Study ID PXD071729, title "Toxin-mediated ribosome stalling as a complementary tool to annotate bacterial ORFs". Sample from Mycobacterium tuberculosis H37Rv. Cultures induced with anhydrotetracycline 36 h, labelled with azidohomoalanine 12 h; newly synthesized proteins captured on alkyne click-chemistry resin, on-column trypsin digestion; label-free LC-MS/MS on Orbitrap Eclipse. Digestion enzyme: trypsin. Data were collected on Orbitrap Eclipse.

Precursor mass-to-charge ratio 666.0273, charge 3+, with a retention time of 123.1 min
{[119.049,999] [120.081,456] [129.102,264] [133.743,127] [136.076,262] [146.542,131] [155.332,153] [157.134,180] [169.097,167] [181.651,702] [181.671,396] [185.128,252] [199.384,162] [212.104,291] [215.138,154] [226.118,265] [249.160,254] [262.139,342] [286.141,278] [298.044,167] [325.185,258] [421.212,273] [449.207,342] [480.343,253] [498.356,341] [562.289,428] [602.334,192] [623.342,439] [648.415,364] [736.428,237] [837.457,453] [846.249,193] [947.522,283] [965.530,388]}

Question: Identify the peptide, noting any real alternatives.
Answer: N(+0.98)GIYIIDLQQTLTFIDK
P(correct): 0.95

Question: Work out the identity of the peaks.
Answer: 120.081 imm. F | 623.342 y_5 | 562.289 b_5 | 965.530 y_8 | 262.139 y_2 | 449.207 b_4 | 947.522 y_8-H2O | 286.141 b_3 | 421.212 a_4 | 129.102 y_1-H2O | 136.076 imm. Y | 736.428 y_6

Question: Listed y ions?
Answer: y2, y5, y6 and y8.

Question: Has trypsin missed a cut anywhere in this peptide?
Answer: It has none.